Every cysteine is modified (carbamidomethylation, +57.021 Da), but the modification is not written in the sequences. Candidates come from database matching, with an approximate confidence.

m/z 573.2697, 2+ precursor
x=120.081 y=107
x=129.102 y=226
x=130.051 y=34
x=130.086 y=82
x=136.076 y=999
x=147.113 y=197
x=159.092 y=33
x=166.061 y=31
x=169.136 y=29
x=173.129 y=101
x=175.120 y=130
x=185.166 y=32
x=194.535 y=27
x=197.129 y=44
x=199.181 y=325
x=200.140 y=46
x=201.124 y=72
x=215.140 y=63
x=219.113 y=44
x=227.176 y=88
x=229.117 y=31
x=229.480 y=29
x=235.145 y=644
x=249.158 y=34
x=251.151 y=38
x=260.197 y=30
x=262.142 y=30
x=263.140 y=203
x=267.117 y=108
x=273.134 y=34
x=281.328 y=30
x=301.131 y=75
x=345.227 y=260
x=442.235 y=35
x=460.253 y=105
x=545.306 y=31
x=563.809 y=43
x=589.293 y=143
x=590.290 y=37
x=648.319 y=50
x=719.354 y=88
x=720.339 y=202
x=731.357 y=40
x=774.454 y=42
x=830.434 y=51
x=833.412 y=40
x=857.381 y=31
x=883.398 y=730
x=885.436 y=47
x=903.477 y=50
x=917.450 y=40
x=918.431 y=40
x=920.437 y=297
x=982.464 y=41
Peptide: YVYMEN[Deamidated]GIR
Reliability: high, 99%
Not ruled out: -
Mods: deamidation on N6; Molecular formula: C51H76N12O16S; Monoisotopic mass: 1144.5223 Da; Bond coverage: 7 of 8; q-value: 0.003; Stretches of unproven order: G7-I8
Peak annotations:
x=120.081 y=107 "none"
x=129.102 y=226 "none"
x=130.051 y=34 "none"
x=130.086 y=82 "none"
x=136.076 y=999 "immonium Y"
x=147.113 y=197 "none"
x=159.092 y=33 "none"
x=166.061 y=31 "none"
x=169.136 y=29 "none"
x=173.129 y=101 "none"
x=175.120 y=130 "y(1)"
x=185.166 y=32 "none"
x=194.535 y=27 "none"
x=197.129 y=44 "none"
x=199.181 y=325 "none"
x=200.140 y=46 "none"
x=201.124 y=72 "none"
x=215.140 y=63 "none"
x=219.113 y=44 "none"
x=227.176 y=88 "none"
x=229.117 y=31 "none"
x=229.480 y=29 "none"
x=235.145 y=644 "a(2)"
x=249.158 y=34 "none"
x=251.151 y=38 "none"
x=260.197 y=30 "none"
x=262.142 y=30 "none"
x=263.140 y=203 "b(2)"
x=267.117 y=108 "none"
x=273.134 y=34 "none"
x=281.328 y=30 "none"
x=301.131 y=75 "none"
x=345.227 y=260 "y(3)"
x=442.235 y=35 "none"
x=460.253 y=105 "y(4)"
x=545.306 y=31 "none"
x=563.809 y=43 "none"
x=589.293 y=143 "y(5)"
x=590.290 y=37 "none"
x=648.319 y=50 "none"
x=719.354 y=88 "none"
x=720.339 y=202 "y(6)"
x=731.357 y=40 "none"
x=774.454 y=42 "none"
x=830.434 y=51 "none"
x=833.412 y=40 "none"
x=857.381 y=31 "none"
x=883.398 y=730 "y(7)"
x=885.436 y=47 "none"
x=903.477 y=50 "none"
x=917.450 y=40 "none"
x=918.431 y=40 "none"
x=920.437 y=297 "none"
x=982.464 y=41 "y(8)"

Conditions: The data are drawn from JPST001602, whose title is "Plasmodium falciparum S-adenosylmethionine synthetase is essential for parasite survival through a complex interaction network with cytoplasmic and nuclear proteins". Sample details: organism: Plasmodium falciparum; strain: NF54; extract: streptavidin pull-down of biotinylated proteins; method: nanoLC-MS/MS Orbitrap Exploris 480 DDA positive mode. Protease: trypsin. How were the ions fragmented? By HCD.